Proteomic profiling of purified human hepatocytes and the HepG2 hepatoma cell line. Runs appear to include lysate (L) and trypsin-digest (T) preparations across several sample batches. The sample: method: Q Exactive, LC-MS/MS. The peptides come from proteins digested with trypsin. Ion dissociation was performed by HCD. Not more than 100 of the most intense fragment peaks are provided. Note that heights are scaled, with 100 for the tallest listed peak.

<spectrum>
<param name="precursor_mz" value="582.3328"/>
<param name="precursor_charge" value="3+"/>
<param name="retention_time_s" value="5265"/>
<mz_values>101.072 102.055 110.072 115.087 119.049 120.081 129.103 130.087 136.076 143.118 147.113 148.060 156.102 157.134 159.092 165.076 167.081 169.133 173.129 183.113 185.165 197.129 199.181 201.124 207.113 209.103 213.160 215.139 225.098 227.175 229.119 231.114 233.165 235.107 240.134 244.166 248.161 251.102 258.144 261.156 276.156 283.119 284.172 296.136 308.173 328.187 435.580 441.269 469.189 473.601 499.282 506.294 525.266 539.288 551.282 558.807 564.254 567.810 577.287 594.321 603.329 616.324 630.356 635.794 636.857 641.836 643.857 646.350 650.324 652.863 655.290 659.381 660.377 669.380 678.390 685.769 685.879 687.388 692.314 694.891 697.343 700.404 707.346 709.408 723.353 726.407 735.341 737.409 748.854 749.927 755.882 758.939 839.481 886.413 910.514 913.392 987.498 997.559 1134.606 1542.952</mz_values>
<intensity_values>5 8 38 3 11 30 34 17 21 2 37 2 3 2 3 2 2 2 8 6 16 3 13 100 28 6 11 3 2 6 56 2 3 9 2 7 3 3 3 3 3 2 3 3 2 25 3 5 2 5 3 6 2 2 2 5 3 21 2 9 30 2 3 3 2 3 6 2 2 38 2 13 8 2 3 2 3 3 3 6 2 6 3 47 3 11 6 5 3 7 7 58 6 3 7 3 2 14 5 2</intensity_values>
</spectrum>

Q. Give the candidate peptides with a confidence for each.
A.
- DIVLVAHSALGTQRHK, probability 99%

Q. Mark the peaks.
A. 147.113 (y1) | 284.172 (y2) | 669.380 (y5) | 726.407 (y6) | 839.481 (y7) | 910.514 (y8) | 997.559 (y9) | 499.282 (y9++) | 1134.606 (y10) | 567.810 (y10++) | 603.329 (y11++) | 652.863 (y12++) | 709.408 (y13++) | 758.939 (y14++) | 506.294 (y14+++) | 229.119 (b2) | 328.187 (b3) | 441.269 (b4) | 129.103 (y1-H2O) | 130.087 (y1-NH3) | 276.156 (y4-NH3++) | 558.807 (y10-H2O++) | 594.321 (y11-H2O++) | 643.857 (y12-H2O++) | 700.404 (y13-H2O++) | 749.927 (y14-H2O++) | 201.124 (a2) | 185.165 (int(IV-CO)) | 209.103 (int(AH)) | 213.160 (int(IV)) | 225.098 (int(HS)) | 296.136 (int(AHS)) | 308.173 (int(VAH)) | 101.072 (Imm-Q) | 110.072 (Imm-H)